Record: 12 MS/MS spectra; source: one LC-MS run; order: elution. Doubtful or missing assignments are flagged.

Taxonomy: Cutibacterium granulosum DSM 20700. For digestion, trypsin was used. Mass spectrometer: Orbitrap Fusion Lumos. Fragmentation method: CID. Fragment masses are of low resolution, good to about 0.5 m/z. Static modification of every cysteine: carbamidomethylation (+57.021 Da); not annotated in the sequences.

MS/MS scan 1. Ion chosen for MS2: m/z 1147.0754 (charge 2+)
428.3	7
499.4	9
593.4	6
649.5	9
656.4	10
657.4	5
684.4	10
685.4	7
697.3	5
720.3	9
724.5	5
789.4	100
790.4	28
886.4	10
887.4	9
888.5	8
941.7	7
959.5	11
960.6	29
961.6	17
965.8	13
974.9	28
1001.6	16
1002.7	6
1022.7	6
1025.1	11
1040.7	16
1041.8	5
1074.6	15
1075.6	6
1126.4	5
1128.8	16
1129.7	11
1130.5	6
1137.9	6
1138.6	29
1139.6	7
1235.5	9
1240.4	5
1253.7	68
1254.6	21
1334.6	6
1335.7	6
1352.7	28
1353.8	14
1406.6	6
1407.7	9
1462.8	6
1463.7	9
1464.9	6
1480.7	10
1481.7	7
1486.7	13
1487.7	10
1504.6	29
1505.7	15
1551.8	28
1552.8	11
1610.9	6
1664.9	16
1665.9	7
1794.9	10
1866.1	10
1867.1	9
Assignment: MLTPSVIAQVN[Deamidated]HDMAGQAPSPK (fair) or MLTPSVIAQVNHDMAGQ[Deamidated]APSPK (speculative)
These differ only in where the modification sits.
Peak annotations under the best match:
428.3	7	y4
499.4	9	y5
593.4	6	?
649.5	9	?
656.4	10	?
657.4	5	?
684.4	10	y7
685.4	7	?
697.3	5	?
720.3	9	?
724.5	5	b7-H2O
789.4	100	?
790.4	28	?
886.4	10	y9
887.4	9	?
888.5	8	?
941.7	7	b9
959.5	11	?
960.6	29	?
961.6	17	?
965.8	13	y19-H2O^2+
974.9	28	y19^2+
1001.6	16	y10
1002.7	6	y10 isotope
1022.7	6	b10-H2O
1025.1	11	y20^2+
1040.7	16	b10
1041.8	5	b10 isotope
1074.6	15	?
1075.6	6	?
1126.4	5	?
1128.8	16	?
1129.7	11	?
1130.5	6	?
1137.9	6	?
1138.6	29	?
1139.6	7	?
1235.5	9	y12-H2O
1240.4	5	?
1253.7	68	y12
1254.6	21	y12 isotope
1334.6	6	y13-H2O
1335.7	6	?
1352.7	28	y13
1353.8	14	y13 isotope
1406.6	6	?
1407.7	9	b13
1462.8	6	y14-H2O
1463.7	9	y14-NH3
1464.9	6	y14-NH3 isotope
1480.7	10	y14
1481.7	7	y14 isotope
1486.7	13	?
1487.7	10	?
1504.6	29	?
1505.7	15	?
1551.8	28	y15
1552.8	11	y15 isotope
1610.9	6	?
1664.9	16	y16
1665.9	7	y16 isotope
1794.9	10	b17
1866.1	10	?
1867.1	9	?

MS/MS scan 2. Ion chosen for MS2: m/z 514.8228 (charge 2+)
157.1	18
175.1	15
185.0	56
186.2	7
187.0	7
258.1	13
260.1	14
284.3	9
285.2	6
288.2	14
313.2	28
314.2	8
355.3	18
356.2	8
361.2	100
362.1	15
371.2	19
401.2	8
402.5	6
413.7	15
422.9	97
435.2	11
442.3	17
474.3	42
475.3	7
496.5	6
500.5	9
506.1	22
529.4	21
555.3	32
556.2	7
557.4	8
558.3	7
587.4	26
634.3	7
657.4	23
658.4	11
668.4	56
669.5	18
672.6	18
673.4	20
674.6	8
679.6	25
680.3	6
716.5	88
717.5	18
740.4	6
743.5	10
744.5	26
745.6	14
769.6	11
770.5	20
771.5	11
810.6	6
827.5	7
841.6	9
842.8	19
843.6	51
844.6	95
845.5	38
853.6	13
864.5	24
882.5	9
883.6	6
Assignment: ALQELLTIK (firm)
Peak annotations:
157.1	18	a2
175.1	15	?
185.0	56	b2
186.2	7	?
187.0	7	?
258.1	13	?
260.1	14	y2
284.3	9	?
285.2	6	?
288.2	14	?
313.2	28	b3
314.2	8	?
355.3	18	?
356.2	8	?
361.2	100	y3
362.1	15	y3 isotope
371.2	19	?
401.2	8	?
402.5	6	?
413.7	15	?
422.9	97	y7^2+
435.2	11	?
442.3	17	b4
474.3	42	y4
475.3	7	y4 isotope
496.5	6	?
500.5	9	?
506.1	22	precursor-H2O^2+
529.4	21	?
555.3	32	b5
556.2	7	b5 isotope
557.4	8	?
558.3	7	?
587.4	26	y5
634.3	7	?
657.4	23	?
658.4	11	?
668.4	56	b6
669.5	18	b6 isotope
672.6	18	?
673.4	20	?
674.6	8	?
679.6	25	?
680.3	6	?
716.5	88	y6
717.5	18	y6 isotope
740.4	6	?
743.5	10	?
744.5	26	?
745.6	14	?
769.6	11	b7
770.5	20	?
771.5	11	?
810.6	6	?
827.5	7	y7-NH3
841.6	9	?
842.8	19	?
843.6	51	?
844.6	95	y7
845.5	38	y7 isotope
853.6	13	?
864.5	24	b8-H2O
882.5	9	b8
883.6	6	b8 isotope

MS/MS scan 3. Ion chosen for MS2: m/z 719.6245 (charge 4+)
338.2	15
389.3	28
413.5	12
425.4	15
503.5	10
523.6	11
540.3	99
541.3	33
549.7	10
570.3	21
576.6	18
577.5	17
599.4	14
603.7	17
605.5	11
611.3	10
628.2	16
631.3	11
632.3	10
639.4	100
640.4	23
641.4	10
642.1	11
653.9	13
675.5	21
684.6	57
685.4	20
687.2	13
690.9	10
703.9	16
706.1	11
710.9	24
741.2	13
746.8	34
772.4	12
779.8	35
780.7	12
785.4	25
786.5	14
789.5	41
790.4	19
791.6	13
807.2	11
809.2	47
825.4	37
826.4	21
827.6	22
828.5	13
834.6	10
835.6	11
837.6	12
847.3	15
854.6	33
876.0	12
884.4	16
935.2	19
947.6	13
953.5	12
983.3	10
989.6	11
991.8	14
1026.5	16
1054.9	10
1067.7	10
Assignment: HFIAGLLHHAPEITAVTNQWVN[Deamidated]SYR (firm)
Peak annotations:
338.2	15	y2
389.3	28	?
413.5	12	?
425.4	15	y3
503.5	10	?
523.6	11	?
540.3	99	y4
541.3	33	y4 isotope
549.7	10	?
570.3	21	?
576.6	18	?
577.5	17	?
599.4	14	?
603.7	17	?
605.5	11	?
611.3	10	?
628.2	16	?
631.3	11	?
632.3	10	?
639.4	100	y5 or b6
640.4	23	?
641.4	10	?
642.1	11	?
653.9	13	?
675.5	21	?
684.6	57	b19^3+
685.4	20	?
687.2	13	?
690.9	10	?
703.9	16	?
706.1	11	?
710.9	24	?
741.2	13	?
746.8	34	y19^3+ or b20^3+
772.4	12	?
779.8	35	b21^3+
780.7	12	?
785.4	25	?
786.5	14	?
789.5	41	?
790.4	19	?
791.6	13	?
807.2	11	?
809.2	47	?
825.4	37	y6
826.4	21	y6 isotope
827.6	22	?
828.5	13	?
834.6	10	?
835.6	11	?
837.6	12	?
847.3	15	?
854.6	33	b16^2+
876.0	12	?
884.4	16	?
935.2	19	?
947.6	13	?
953.5	12	y7
983.3	10	?
989.6	11	?
991.8	14	?
1026.5	16	?
1054.9	10	?
1067.7	10	?

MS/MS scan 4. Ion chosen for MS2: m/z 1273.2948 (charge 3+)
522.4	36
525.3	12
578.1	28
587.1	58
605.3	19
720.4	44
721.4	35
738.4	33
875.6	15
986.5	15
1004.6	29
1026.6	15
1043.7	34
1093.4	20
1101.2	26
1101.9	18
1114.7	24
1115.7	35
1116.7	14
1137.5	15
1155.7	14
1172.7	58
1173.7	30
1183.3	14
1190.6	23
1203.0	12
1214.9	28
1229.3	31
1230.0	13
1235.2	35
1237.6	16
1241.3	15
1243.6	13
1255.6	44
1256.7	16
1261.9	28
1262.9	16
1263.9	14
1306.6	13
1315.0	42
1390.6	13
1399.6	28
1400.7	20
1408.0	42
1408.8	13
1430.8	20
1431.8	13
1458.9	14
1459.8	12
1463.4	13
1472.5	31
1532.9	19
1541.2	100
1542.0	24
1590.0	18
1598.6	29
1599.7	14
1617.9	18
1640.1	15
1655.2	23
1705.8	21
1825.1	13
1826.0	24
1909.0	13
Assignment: N[Deamidated]GVHTLDHEWAENLPVTFAAEVVDEPGNHIPRPR (speculative) or NGVHTLDHEWAEN[Deamidated]LPVTFAAEVVDEPGNHIPRPR (speculative)
These differ only in where the modification sits.
Peak annotations under the best match:
522.4	36	y9^2+
525.3	12	y4
578.1	28	?
587.1	58	y10^2+
605.3	19	?
720.4	44	b7-H2O
721.4	35	?
738.4	33	b7
875.6	15	b8
986.5	15	b9-H2O
1004.6	29	b9
1026.6	15	y9-NH3
1043.7	34	y9
1093.4	20	?
1101.2	26	y20^2+
1101.9	18	?
1114.7	24	?
1115.7	35	?
1116.7	14	?
1137.5	15	y30^3+
1155.7	14	y10-NH3
1172.7	58	y10
1173.7	30	y10 isotope
1183.3	14	y31^3+ or b32^3+
1190.6	23	b10
1203.0	12	?
1214.9	28	y22^2+
1229.3	31	?
1230.0	13	?
1235.2	35	y33^3+
1237.6	16	?
1241.3	15	?
1243.6	13	b11-H2O
1255.6	44	?
1256.7	16	?
1261.9	28	?
1262.9	16	?
1263.9	14	?
1306.6	13	?
1315.0	42	y24^2+
1390.6	13	b12
1399.6	28	?
1400.7	20	?
1408.0	42	y25^2+
1408.8	13	?
1430.8	20	?
1431.8	13	?
1458.9	14	?
1459.8	12	?
1463.4	13	y26-H2O^2+
1472.5	31	y26^2+
1532.9	19	?
1541.2	100	y27^2+
1542.0	24	?
1590.0	18	?
1598.6	29	y28^2+
1599.7	14	?
1617.9	18	b14
1640.1	15	?
1655.2	23	y29^2+
1705.8	21	y30^2+
1825.1	13	?
1826.0	24	?
1909.0	13	?

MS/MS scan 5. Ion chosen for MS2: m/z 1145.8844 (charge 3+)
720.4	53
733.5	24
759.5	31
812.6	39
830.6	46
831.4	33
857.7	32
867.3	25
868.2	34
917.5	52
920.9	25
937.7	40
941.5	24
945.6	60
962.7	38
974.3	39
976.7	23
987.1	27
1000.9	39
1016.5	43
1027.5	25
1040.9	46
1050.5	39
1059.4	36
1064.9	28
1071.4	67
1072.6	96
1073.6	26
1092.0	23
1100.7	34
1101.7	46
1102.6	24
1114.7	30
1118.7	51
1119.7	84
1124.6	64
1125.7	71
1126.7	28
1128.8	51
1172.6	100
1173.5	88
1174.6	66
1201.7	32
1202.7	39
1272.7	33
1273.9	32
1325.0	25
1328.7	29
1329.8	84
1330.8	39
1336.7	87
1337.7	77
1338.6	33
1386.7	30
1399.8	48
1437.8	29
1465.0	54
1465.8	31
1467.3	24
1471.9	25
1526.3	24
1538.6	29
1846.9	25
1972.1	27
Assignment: GATIYGTLAGSGISADAHDIVQ[Deamidated]PDPSGYGQASAMR (speculative)
Peak annotations:
720.4	53	y7
733.5	24	y14^2+
759.5	31	?
812.6	39	?
830.6	46	?
831.4	33	?
857.7	32	?
867.3	25	?
868.2	34	?
917.5	52	?
920.9	25	?
937.7	40	?
941.5	24	?
945.6	60	?
962.7	38	?
974.3	39	?
976.7	23	?
987.1	27	?
1000.9	39	y19^2+
1016.5	43	?
1027.5	25	y10
1040.9	46	?
1050.5	39	b22^2+
1059.4	36	?
1064.9	28	?
1071.4	67	?
1072.6	96	?
1073.6	26	?
1092.0	23	?
1100.7	34	?
1101.7	46	?
1102.6	24	?
1114.7	30	?
1118.7	51	?
1119.7	84	?
1124.6	64	y11
1125.7	71	?
1126.7	28	?
1128.8	51	?
1172.6	100	?
1173.5	88	?
1174.6	66	?
1201.7	32	?
1202.7	39	?
1272.7	33	?
1273.9	32	?
1325.0	25	?
1328.7	29	?
1329.8	84	?
1330.8	39	?
1336.7	87	y13
1337.7	77	y13 isotope
1338.6	33	?
1386.7	30	y28^2+
1399.8	48	?
1437.8	29	?
1465.0	54	?
1465.8	31	?
1467.3	24	?
1471.9	25	?
1526.3	24	?
1538.6	29	y31-H2O^2+ or y31-NH3^2+
1846.9	25	?
1972.1	27	?

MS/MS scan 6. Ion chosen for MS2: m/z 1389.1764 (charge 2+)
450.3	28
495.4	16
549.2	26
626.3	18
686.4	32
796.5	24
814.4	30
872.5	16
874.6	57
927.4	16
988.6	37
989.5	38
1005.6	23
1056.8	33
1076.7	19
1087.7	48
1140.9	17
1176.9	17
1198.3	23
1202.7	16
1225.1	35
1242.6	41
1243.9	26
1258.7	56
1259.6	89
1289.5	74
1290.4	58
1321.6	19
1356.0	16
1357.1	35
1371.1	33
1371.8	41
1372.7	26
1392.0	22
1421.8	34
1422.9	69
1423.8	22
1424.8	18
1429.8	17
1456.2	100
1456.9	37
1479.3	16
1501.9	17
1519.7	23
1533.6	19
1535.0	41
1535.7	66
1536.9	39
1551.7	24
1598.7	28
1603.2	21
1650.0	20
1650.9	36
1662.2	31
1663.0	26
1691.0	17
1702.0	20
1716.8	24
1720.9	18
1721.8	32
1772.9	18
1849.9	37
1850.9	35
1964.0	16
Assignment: LGVIGAN[Deamidated]GMIEADIYGN[Deamidated]VNSTHVMGSR (good) or LGVIGAN[Deamidated]GMIEADIYGNVN[Deamidated]STHVMGSR (speculative)
These differ only in where the modification sits.
Peak annotations under the best match:
450.3	28	y4
495.4	16	?
549.2	26	y5
626.3	18	b7
686.4	32	y6
796.5	24	b9-H2O
814.4	30	b9
872.5	16	?
874.6	57	y8
927.4	16	b10
988.6	37	y9
989.5	38	?
1005.6	23	?
1056.8	33	b11
1076.7	19	y20^2+
1087.7	48	y10
1140.9	17	?
1176.9	17	?
1198.3	23	y23^2+
1202.7	16	y11
1225.1	35	?
1242.6	41	b13
1243.9	26	?
1258.7	56	b25^2+
1259.6	89	y12
1289.5	74	?
1290.4	58	?
1321.6	19	?
1356.0	16	b14
1357.1	35	?
1371.1	33	?
1371.8	41	?
1372.7	26	?
1392.0	22	?
1421.8	34	?
1422.9	69	y13
1423.8	22	y13 isotope
1424.8	18	?
1429.8	17	?
1456.2	100	?
1456.9	37	?
1479.3	16	?
1501.9	17	b15-NH3
1519.7	23	?
1533.6	19	?
1535.0	41	?
1535.7	66	y14
1536.9	39	y14 isotope
1551.7	24	?
1598.7	28	?
1603.2	21	?
1650.0	20	?
1650.9	36	y15
1662.2	31	?
1663.0	26	?
1691.0	17	b17
1702.0	20	?
1716.8	24	?
1720.9	18	?
1721.8	32	y16
1772.9	18	b18-NH3
1849.9	37	?
1850.9	35	y17
1964.0	16	y18

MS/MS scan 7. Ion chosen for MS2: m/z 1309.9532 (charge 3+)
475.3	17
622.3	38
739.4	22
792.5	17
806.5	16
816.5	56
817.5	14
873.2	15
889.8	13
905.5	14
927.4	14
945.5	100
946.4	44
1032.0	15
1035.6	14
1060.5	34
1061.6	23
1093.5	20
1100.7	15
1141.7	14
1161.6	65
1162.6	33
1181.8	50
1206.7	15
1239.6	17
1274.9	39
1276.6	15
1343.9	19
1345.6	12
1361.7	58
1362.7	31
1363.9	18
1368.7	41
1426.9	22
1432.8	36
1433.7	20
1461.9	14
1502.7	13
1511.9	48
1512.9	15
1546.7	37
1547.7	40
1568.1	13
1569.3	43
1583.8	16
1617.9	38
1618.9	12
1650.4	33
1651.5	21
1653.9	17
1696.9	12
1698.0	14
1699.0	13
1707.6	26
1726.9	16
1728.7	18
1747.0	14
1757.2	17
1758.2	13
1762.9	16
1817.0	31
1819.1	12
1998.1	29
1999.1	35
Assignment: VTDVVDYLTADEEDRYIIAQ[Deamidated]ANASLTDEGHFANDR (speculative) or VTDVVDYLTADEEDRYIIAQAN[Deamidated]ASLTDEGHFANDR (speculative)
These differ only in where the modification sits.
Peak annotations under the best match:
475.3	17	y4
622.3	38	y5
739.4	22	?
792.5	17	b7
806.5	16	?
816.5	56	y7
817.5	14	y7 isotope
873.2	15	?
889.8	13	?
905.5	14	b8
927.4	14	y8-H2O
945.5	100	y8
946.4	44	y8 isotope
1032.0	15	?
1035.6	14	?
1060.5	34	y9
1061.6	23	y9 isotope
1093.5	20	?
1100.7	15	y29^3+
1141.7	14	?
1161.6	65	y10
1162.6	33	y10 isotope
1181.8	50	?
1206.7	15	?
1239.6	17	y22^2+ or b22-H2O^2+
1274.9	39	y11
1276.6	15	?
1343.9	19	?
1345.6	12	?
1361.7	58	y12
1362.7	31	y12 isotope
1363.9	18	?
1368.7	41	y24^2+
1426.9	22	?
1432.8	36	y13
1433.7	20	y13 isotope
1461.9	14	y26^2+
1502.7	13	?
1511.9	48	?
1512.9	15	?
1546.7	37	y14
1547.7	40	b14-H2O or b28-H2O^2+
1568.1	13	?
1569.3	43	?
1583.8	16	?
1617.9	38	y15
1618.9	12	y15 isotope
1650.4	33	y29^2+
1651.5	21	?
1653.9	17	b30^2+
1696.9	12	?
1698.0	14	?
1699.0	13	?
1707.6	26	?
1726.9	16	?
1728.7	18	y16-H2O
1747.0	14	y16
1757.2	17	?
1758.2	13	?
1762.9	16	b32^2+
1817.0	31	?
1819.1	12	?
1998.1	29	b17
1999.1	35	b17 isotope

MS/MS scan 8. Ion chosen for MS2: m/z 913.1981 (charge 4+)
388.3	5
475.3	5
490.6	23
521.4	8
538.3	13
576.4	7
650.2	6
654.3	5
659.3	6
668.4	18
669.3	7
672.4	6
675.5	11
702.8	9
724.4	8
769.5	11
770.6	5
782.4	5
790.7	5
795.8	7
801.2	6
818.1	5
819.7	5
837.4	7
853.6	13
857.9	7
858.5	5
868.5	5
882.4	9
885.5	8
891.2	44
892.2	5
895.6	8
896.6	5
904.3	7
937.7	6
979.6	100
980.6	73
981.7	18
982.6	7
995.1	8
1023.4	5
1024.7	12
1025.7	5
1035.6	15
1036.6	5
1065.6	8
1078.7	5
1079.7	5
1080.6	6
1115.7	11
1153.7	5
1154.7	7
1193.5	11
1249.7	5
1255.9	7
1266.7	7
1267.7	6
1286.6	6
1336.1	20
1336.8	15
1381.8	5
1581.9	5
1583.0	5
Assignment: Q[Deamidated]ADAHPDHVAFLTPVGGSDEPNEWVPLTFAQFR (fair) or QADAHPDHVAFLTPVGGSDEPNEWVPLTFAQFR isolated at M+1 (speculative) or QADAHPDHVAFLTPVGGSDEPN[Deamidated]EWVPLTFAQFR (speculative)
Deamidation and a 13C precursor both add about 1 Da.
Peak annotations under the best match:
388.3	5	?
475.3	5	?
490.6	23	y8^2+
521.4	8	y4
538.3	13	?
576.4	7	?
650.2	6	?
654.3	5	?
659.3	6	?
668.4	18	y5
669.3	7	y5 isotope
672.4	6	?
675.5	11	?
702.8	9	b13^2+
724.4	8	?
769.5	11	y6
770.6	5	y6 isotope
782.4	5	?
790.7	5	?
795.8	7	?
801.2	6	?
818.1	5	?
819.7	5	?
837.4	7	?
853.6	13	?
857.9	7	b17^2+
858.5	5	?
868.5	5	?
882.4	9	y7
885.5	8	?
891.2	44	b25^3+
892.2	5	?
895.6	8	?
896.6	5	?
904.3	7	?
937.7	6	?
979.6	100	y8
980.6	73	y8 isotope
981.7	18	?
982.6	7	?
995.1	8	?
1023.4	5	?
1024.7	12	?
1025.7	5	?
1035.6	15	?
1036.6	5	?
1065.6	8	?
1078.7	5	y9
1079.7	5	?
1080.6	6	?
1115.7	11	?
1153.7	5	?
1154.7	7	?
1193.5	11	b23^2+
1249.7	5	?
1255.9	7	?
1266.7	7	?
1267.7	6	?
1286.6	6	?
1336.1	20	b25^2+
1336.8	15	?
1381.8	5	?
1581.9	5	?
1583.0	5	?

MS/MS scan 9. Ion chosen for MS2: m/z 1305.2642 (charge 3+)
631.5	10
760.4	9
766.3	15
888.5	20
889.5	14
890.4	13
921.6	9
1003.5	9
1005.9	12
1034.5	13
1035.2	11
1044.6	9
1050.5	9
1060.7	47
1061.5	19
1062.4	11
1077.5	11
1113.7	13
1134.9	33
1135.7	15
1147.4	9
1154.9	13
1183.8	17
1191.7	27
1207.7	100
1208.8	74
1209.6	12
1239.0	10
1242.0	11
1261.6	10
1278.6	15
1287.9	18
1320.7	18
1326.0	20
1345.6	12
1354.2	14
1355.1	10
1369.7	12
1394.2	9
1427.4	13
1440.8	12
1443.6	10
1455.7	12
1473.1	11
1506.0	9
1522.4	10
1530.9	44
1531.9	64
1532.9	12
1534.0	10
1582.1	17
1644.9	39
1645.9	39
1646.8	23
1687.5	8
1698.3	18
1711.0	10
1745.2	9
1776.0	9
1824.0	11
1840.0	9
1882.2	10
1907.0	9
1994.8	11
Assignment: GLDSFENRN[Deamidated]GFMNYDSASYVN[Deamidated]PLIFGDGAEGITNAR (speculative) or GLDSFENRN[Deamidated]GFMN[Deamidated]YDSASYVNPLIFGDGAEGITNAR (speculative) or GLDSFENR[Deamidated]NGFMNYDSASYVN[Deamidated]PLIFGDGAEGITNAR (speculative) or GLDSFEN[Deamidated]RNGFMNYDSASYVNPLIFGDGAEGITNAR isolated at M+1 (speculative)
Peak annotations under the best match:
631.5	10	y6
760.4	9	y7
766.3	15	?
888.5	20	y9
889.5	14	y9 isotope
890.4	13	?
921.6	9	?
1003.5	9	y10
1005.9	12	?
1034.5	13	b9
1035.2	11	?
1044.6	9	?
1050.5	9	?
1060.7	47	y11
1061.5	19	y11 isotope
1062.4	11	?
1077.5	11	?
1113.7	13	?
1134.9	33	y22^2+ or b20^2+
1135.7	15	?
1147.4	9	?
1154.9	13	?
1183.8	17	b21-H2O^2+
1191.7	27	?
1207.7	100	y12
1208.8	74	y12 isotope
1209.6	12	?
1239.0	10	?
1242.0	11	?
1261.6	10	?
1278.6	15	?
1287.9	18	?
1320.7	18	y13
1326.0	20	?
1345.6	12	?
1354.2	14	b24^2+
1355.1	10	?
1369.7	12	b12
1394.2	9	?
1427.4	13	?
1440.8	12	y27^2+
1443.6	10	?
1455.7	12	a13
1473.1	11	?
1506.0	9	?
1522.4	10	?
1530.9	44	y15
1531.9	64	?
1532.9	12	?
1534.0	10	?
1582.1	17	?
1644.9	39	?
1645.9	39	y16
1646.8	23	?
1687.5	8	?
1698.3	18	?
1711.0	10	?
1745.2	9	?
1776.0	9	?
1824.0	11	?
1840.0	9	?
1882.2	10	?
1907.0	9	?
1994.8	11	?

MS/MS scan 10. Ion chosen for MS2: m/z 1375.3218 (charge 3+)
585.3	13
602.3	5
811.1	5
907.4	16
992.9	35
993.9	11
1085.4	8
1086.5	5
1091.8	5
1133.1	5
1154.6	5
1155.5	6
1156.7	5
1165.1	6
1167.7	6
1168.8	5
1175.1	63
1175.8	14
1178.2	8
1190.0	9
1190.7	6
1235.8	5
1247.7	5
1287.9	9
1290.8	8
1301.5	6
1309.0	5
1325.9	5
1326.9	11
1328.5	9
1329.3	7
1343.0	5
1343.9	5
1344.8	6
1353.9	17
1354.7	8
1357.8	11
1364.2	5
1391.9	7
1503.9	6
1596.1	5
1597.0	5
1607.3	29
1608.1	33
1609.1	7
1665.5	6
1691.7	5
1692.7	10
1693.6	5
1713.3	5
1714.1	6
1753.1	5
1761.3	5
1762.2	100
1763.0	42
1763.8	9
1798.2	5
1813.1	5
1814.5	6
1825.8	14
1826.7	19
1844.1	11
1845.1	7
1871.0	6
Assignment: EMNVGAPPDPFNQAGQDWGQPPMRPDVLEQ[Deamidated]MAYAPLR (tentative) or EMNVGAPPDPFNQAGQ[Deamidated]DWGQPPMRPDVLEQMAYAPLR (speculative) or EMNVGAPPDPFNQAGQDWGQ[Deamidated]PPMRPDVLEQMAYAPLR (speculative)
Peak annotations under the best match:
585.3	13	b6-NH3
602.3	5	?
811.1	5	?
907.4	16	?
992.9	35	y17^2+
993.9	11	?
1085.4	8	?
1086.5	5	?
1091.8	5	?
1133.1	5	?
1154.6	5	?
1155.5	6	b11
1156.7	5	?
1165.1	6	?
1167.7	6	b22^2+
1168.8	5	?
1175.1	63	y31^3+
1175.8	14	y10-NH3
1178.2	8	?
1190.0	9	?
1190.7	6	?
1235.8	5	?
1247.7	5	?
1287.9	9	?
1290.8	8	?
1301.5	6	?
1309.0	5	?
1325.9	5	?
1326.9	11	?
1328.5	9	y23^2+
1329.3	7	?
1343.0	5	?
1343.9	5	?
1344.8	6	?
1353.9	17	?
1354.7	8	?
1357.8	11	?
1364.2	5	y24^2+
1391.9	7	?
1503.9	6	y13
1596.1	5	?
1597.0	5	?
1607.3	29	y28^2+
1608.1	33	?
1609.1	7	?
1665.5	6	?
1691.7	5	?
1692.7	10	?
1693.6	5	?
1713.3	5	y30^2+
1714.1	6	?
1753.1	5	?
1761.3	5	?
1762.2	100	y31^2+
1763.0	42	?
1763.8	9	?
1798.2	5	?
1813.1	5	?
1814.5	6	?
1825.8	14	y33^2+ or b33-H2O^2+
1826.7	19	?
1844.1	11	?
1845.1	7	?
1871.0	6	?

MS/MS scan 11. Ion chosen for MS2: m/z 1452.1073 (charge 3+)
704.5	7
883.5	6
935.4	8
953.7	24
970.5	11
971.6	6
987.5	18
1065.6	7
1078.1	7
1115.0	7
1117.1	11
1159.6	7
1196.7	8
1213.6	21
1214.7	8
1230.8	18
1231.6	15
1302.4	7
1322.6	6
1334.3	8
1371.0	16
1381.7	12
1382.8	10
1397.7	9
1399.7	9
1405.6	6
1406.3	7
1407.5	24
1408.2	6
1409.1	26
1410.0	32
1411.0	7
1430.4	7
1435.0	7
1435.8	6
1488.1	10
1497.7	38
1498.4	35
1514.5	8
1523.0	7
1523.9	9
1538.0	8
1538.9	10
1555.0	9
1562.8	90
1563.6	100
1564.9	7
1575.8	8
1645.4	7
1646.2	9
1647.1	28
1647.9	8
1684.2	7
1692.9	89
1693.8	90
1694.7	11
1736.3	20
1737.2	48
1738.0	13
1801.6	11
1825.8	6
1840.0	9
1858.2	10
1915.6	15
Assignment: IIEVANNESPYPPLPSVTTVISQELAGIN[Deamidated]RYPSVSTLDLR (speculative) or IIEVANNESPYPPLPSVTTVISQ[Deamidated]ELAGINRYPSVSTLDLR (speculative)
These differ only in where the modification sits.
Peak annotations under the best match:
704.5	7	y6
883.5	6	b8
935.4	8	?
953.7	24	?
970.5	11	b9
971.6	6	b9 isotope
987.5	18	y9
1065.6	7	?
1078.1	7	?
1115.0	7	?
1117.1	11	y20^2+
1159.6	7	?
1196.7	8	?
1213.6	21	b11-NH3
1214.7	8	b11-NH3 isotope
1230.8	18	b11
1231.6	15	?
1302.4	7	?
1322.6	6	?
1334.3	8	?
1371.0	16	?
1381.7	12	?
1382.8	10	?
1397.7	9	?
1399.7	9	?
1405.6	6	?
1406.3	7	?
1407.5	24	?
1408.2	6	?
1409.1	26	y26^2+ or y39-NH3^3+
1410.0	32	?
1411.0	7	?
1430.4	7	?
1435.0	7	?
1435.8	6	?
1488.1	10	?
1497.7	38	?
1498.4	35	?
1514.5	8	y28^2+
1523.0	7	?
1523.9	9	?
1538.0	8	b14
1538.9	10	?
1555.0	9	?
1562.8	90	y29^2+
1563.6	100	?
1564.9	7	?
1575.8	8	?
1645.4	7	?
1646.2	9	?
1647.1	28	?
1647.9	8	?
1684.2	7	?
1692.9	89	y31^2+
1693.8	90	?
1694.7	11	?
1736.3	20	y32^2+
1737.2	48	?
1738.0	13	?
1801.6	11	?
1825.8	6	b34^2+
1840.0	9	?
1858.2	10	y34^2+
1915.6	15	?

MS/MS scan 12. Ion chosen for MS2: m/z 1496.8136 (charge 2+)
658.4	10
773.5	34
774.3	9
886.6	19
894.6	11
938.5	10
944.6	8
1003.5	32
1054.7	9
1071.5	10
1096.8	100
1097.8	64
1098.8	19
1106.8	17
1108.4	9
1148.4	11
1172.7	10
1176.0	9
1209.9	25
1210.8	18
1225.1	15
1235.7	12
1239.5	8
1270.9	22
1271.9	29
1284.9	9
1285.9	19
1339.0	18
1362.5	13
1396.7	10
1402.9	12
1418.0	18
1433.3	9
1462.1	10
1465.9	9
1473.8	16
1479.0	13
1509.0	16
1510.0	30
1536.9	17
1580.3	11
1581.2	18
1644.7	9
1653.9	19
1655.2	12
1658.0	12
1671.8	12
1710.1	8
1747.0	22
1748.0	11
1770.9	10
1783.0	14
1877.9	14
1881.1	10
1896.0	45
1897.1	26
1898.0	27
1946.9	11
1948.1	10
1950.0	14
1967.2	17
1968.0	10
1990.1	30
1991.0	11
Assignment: AAQPATLQIMSGDQAGLEIPLIDTIVIGR isolated at M+1 (good)
Peak annotations:
658.4	10	y6
773.5	34	y7
774.3	9	y7 isotope
886.6	19	y8
894.6	11	b9
938.5	10	?
944.6	8	?
1003.5	32	?
1054.7	9	?
1071.5	10	?
1096.8	100	y10
1097.8	64	y10 isotope
1098.8	19	?
1106.8	17	?
1108.4	9	?
1148.4	11	?
1172.7	10	?
1176.0	9	?
1209.9	25	y11
1210.8	18	y11 isotope
1225.1	15	?
1235.7	12	?
1239.5	8	?
1270.9	22	?
1271.9	29	?
1284.9	9	b13
1285.9	19	?
1339.0	18	y12
1362.5	13	?
1396.7	10	?
1402.9	12	?
1418.0	18	?
1433.3	9	?
1462.1	10	?
1465.9	9	b15-H2O
1473.8	16	?
1479.0	13	?
1509.0	16	y14
1510.0	30	?
1536.9	17	?
1580.3	11	y15
1581.2	18	?
1644.7	9	?
1653.9	19	b17
1655.2	12	?
1658.0	12	?
1671.8	12	?
1710.1	8	?
1747.0	22	?
1748.0	11	?
1770.9	10	?
1783.0	14	b18
1877.9	14	b19-H2O
1881.1	10	?
1896.0	45	b19
1897.1	26	b19 isotope
1898.0	27	?
1946.9	11	?
1948.1	10	?
1950.0	14	?
1967.2	17	y19
1968.0	10	?
1990.1	30	?
1991.0	11	?